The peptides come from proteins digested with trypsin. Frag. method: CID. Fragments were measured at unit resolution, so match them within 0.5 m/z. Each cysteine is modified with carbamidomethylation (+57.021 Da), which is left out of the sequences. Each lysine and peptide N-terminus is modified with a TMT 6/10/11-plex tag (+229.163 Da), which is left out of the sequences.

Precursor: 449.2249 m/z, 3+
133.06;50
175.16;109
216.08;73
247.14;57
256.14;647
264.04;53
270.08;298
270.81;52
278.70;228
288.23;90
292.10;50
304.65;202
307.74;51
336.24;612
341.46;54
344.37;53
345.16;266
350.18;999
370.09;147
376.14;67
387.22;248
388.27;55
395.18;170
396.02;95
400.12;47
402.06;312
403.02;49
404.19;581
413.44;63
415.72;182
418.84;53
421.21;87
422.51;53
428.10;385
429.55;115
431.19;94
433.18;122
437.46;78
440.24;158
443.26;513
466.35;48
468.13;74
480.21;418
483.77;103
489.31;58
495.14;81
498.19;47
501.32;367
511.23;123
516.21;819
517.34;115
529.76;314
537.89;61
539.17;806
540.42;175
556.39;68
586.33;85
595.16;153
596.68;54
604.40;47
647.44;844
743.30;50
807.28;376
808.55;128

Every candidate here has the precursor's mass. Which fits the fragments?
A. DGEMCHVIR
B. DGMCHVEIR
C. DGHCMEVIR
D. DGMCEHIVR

Chosen: C (DGHCMEVIR). Matching b and y ions: 9 for A, 9 for B, 17 for C and 7 for D.

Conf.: 0.99
Peak assignments: b_4 2+ = 350.18, y_4 = 516.21, b_3 = 539.17, y_6 2+ = 404.19, parent-H2O 3+ = 443.26, b_6 2+ = 480.21, y_6 = 807.28, y_8 2+ = 501.32, b_7 2+ = 529.76, b_2 = 402.06, y_2-H2O or b_3 2+ = 270.08, b_1 = 345.16, y_3 = 387.22, b_5 2+ = 415.72, y_6-H2O 2+ = 395.18, y_3-NH3 = 370.09, a_3 = 511.23, y_4 13C = 517.34, y_1 = 175.16, y_2 = 288.23, b_8 2+ = 586.33, y_3 13C = 388.27, b_2 13C = 403.02, y_4-H2O = 498.19